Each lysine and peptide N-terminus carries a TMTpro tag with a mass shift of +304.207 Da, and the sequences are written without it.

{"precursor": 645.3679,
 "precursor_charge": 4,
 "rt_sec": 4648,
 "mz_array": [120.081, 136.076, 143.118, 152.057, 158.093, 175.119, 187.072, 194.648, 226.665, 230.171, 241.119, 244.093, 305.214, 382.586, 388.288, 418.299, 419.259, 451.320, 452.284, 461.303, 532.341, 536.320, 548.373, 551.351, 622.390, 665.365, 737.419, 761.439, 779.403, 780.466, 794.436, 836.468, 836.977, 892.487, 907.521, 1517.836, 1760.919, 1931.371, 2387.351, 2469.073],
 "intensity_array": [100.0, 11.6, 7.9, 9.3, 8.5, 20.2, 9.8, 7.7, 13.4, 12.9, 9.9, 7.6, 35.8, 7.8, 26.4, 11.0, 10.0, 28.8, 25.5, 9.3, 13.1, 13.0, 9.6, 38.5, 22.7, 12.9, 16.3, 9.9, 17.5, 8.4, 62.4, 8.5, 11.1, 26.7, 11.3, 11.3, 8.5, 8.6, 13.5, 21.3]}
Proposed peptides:
1) FVADGIFKAELNEFLTR (prob. 0.99)
Mods: only the fixed ones
Calculated mass: 2577.4452 Da
Precursor mass error: -1.1 ppm
Bond coverage: 11 of 16
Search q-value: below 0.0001
Source protein: Small ribosomal subunit protein uS3 (RPS3, P23396)
Protein positions: 11-27
Taxon: Homo sapiens
Precursor neutral mass: 2577.442 Da
Peak labels: 175.12 y1; 536.32 y4; 665.37 y5; 779.40 y6; 892.49 y7; 836.47 y11++; 452.28 b1; 551.35 b2; 622.39 b3; 737.42 b4; 794.44 b5; 907.52 b6; 158.09 y1-NH3; 187.07 AD internal; 244.09 NE internal; 120.08 Imm-F; 305.21 whole tag; 836.98 y11++ M+1

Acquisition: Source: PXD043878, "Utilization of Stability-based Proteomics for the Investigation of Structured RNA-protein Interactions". The sample derives from Homo sapiens. The sample: strain: LNCaP; material: nuclear lysate. Proteolysis: trypsin. Measured on Orbitrap Exploris 480 (HCD).